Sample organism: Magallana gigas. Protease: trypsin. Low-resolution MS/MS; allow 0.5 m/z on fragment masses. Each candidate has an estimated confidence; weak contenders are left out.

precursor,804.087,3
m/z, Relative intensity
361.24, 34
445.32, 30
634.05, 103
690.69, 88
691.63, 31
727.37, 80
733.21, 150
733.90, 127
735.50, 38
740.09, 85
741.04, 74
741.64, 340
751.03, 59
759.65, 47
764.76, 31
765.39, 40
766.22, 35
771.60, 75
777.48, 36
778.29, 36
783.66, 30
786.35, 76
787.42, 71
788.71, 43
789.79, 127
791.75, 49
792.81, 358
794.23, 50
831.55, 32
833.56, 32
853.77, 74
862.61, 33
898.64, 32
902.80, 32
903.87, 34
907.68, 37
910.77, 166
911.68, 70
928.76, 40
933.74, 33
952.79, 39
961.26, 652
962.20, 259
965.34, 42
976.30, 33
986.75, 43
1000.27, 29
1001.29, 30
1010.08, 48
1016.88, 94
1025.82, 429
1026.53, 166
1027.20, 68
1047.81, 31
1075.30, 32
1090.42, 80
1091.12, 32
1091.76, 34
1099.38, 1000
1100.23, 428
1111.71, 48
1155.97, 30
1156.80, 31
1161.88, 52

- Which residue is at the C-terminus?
  R, arginine.

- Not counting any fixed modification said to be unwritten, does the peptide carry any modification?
  No reportable modification.

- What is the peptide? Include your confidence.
    VNFETNQVVLGGIKDFMTEIR (99%)

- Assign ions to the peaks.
  634.05  y(11)^2
690.69  y(12)^2 +L
740.09  y(13)^2 +V
789.79  y(14)^2 +V
910.77  y(16)^2 +NQ
961.26  y(17)^2 +T
1025.82  y(18)^2 +E
1099.38  y(19)^2 +F
733.21  y(19)^3
361.24  b(3) +VNF
741.64  b(14)-H2O^2
1016.88  y(18)-H2O^2 or y(18)-NH3^2
1090.42  y(19)-H2O^2 or y(19)-NH3^2

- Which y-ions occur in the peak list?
  y11, y12, y13, y14, y16, y17, y18 and y19.